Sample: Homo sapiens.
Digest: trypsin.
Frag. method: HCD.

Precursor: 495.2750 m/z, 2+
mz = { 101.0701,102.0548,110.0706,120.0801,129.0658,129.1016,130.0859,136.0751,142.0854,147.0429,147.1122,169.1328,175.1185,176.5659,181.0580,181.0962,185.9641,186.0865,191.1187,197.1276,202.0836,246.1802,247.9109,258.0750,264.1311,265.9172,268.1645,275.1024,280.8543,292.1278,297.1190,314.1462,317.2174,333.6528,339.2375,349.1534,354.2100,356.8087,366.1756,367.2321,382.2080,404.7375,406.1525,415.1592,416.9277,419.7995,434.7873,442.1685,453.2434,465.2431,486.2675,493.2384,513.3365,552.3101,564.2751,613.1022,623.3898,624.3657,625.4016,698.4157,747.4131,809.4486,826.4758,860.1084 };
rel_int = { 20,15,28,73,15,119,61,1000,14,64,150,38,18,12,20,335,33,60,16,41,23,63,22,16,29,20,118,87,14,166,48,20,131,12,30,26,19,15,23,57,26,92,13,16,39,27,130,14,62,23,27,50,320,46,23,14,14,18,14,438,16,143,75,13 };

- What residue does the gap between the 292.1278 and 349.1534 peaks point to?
  Here the gap is 57.0256, a match for glycine (G) with its residue mass of 57.0215.

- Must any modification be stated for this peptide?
  No.

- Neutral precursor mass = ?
  M = (m/z − 1.00728) × 2 = 988.535 Da.

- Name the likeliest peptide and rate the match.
  YQGQPVAVK
How sure: almost certain
Runners-up: none

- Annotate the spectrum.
  101.0701 = immonium Q | 129.1016 = y(1)-H2O | 130.0859 = y(1)-NH3 | 136.0751 = immonium Y | 147.1122 = y(1) | 169.1328 = int(PV-CO) | 186.0865 = int(QG) | 197.1276 = int(PV) | 246.1802 = y(2) | 264.1311 = a(2) | 268.1645 = int(PVA) | 275.1024 = b(2)-NH3 | 292.1278 = b(2) | 314.1462 = int(QGQ) | 317.2174 = y(3) | 349.1534 = b(3) | 367.2321 = int(PVAV) | 382.2080 = int(GQPV) | 486.2675 = precursor-H2O²⁺ | 513.3365 = y(5) | 624.3657 = y(6)-NH3 | 698.4157 = y(7) | 809.4486 = y(8)-NH3 | 826.4758 = y(8)

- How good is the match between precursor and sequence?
  The mass error is +1.3 ppm, as the calculated m/z is 495.2744.

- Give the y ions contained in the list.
  y1, y2, y3, y5, y7 and y8.

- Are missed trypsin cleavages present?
  No, none.

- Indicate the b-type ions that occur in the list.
  b2 and b3.